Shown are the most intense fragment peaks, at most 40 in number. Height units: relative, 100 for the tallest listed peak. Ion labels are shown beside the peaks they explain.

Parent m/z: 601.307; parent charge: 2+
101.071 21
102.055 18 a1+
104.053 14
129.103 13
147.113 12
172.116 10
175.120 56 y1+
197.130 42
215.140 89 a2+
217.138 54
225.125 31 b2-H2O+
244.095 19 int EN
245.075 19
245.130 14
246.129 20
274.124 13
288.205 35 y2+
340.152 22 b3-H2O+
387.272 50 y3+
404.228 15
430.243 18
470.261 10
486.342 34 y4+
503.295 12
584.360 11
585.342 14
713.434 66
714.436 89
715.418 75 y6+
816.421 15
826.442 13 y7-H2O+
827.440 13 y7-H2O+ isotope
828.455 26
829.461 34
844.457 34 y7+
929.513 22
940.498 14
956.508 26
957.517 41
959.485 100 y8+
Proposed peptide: ELDENDVVIR - near certain
Elemental formula: C50H84N14O20 | Monoisotopic mass: 1200.5986 Da | Cleavages seen: 7 of 9 | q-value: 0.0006 | Protein: Isoprenyl transferase (DEACI_1765, A0A8S0X6I5) | Order taken from the database: E1-L2, N5-D6

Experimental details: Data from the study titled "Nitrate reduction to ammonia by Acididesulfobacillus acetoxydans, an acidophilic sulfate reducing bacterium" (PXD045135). Sample from Acididesulfobacillus acetoxydans. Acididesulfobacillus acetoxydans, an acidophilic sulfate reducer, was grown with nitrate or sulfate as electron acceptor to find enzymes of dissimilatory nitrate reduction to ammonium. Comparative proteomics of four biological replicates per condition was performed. Experimental condition: strain: DSM 29876; material: cells; medium: anoxic basal medium with glycerol and yeast extract; time: mid-exponential phase; treatment: nitrate as electron acceptor (20 mM nitrate). Cleavage enzyme: trypsin. Instrument = Orbitrap Exploris 480; fragmentation = HCD.